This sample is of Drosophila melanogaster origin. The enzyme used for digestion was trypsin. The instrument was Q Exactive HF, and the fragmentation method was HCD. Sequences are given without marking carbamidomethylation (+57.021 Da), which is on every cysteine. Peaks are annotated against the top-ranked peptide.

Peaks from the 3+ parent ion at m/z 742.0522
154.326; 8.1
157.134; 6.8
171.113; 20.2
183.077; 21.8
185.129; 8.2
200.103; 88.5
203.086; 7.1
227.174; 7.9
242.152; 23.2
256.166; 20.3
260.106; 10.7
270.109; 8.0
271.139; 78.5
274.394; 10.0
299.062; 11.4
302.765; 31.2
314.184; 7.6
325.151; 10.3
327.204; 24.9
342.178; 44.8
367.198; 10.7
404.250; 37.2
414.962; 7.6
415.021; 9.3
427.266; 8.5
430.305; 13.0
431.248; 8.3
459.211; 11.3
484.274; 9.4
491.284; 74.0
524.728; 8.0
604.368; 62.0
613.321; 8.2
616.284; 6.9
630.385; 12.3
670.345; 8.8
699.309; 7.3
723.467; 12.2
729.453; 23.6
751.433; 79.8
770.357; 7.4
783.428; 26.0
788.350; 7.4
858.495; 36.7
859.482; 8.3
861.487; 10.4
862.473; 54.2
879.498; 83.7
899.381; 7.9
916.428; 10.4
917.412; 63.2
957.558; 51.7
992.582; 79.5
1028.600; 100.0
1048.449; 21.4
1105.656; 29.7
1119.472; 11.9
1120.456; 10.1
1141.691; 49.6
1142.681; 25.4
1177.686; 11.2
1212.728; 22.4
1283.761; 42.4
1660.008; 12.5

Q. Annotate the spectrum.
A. 157.134 is internal AL-CO, 171.113 is b2, 185.129 is internal AL, 203.086 is internal AM, 227.174 is internal LL, 242.152 is internal LQ, 260.106 is internal MQ, 404.250 is y4, 431.248 is y8-H2O²⁺, 491.284 is y5, 604.368 is y6, 616.284 is b6, 699.309 is b7-H2O, 751.433 is y7, 770.357 is b8-H2O, 788.350 is b8, 861.487 is y8-H2O, 862.473 is y8-NH3, 879.498 is y8, 899.381 is b9-H2O, 917.412 is b9, 992.582 is y9, 1048.449 is b10, 1105.656 is y10, 1119.472 is b11

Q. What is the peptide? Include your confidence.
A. VAMQDATAQ(+0.98)MALLQFISSGLK
Certainty: 90%
Alternative assignments: none

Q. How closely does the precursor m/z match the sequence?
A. Computed m/z 742.0499, giving +3.1 ppm error.

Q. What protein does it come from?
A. Aconitate hydratase, mitochondrial (mAcon1, Q9VIE8), residues 103 to 123.

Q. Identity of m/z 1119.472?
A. m/z 1119.472 is assigned as b11, that is, the first 11 residues (VAMQDATAQMA), charge 1+.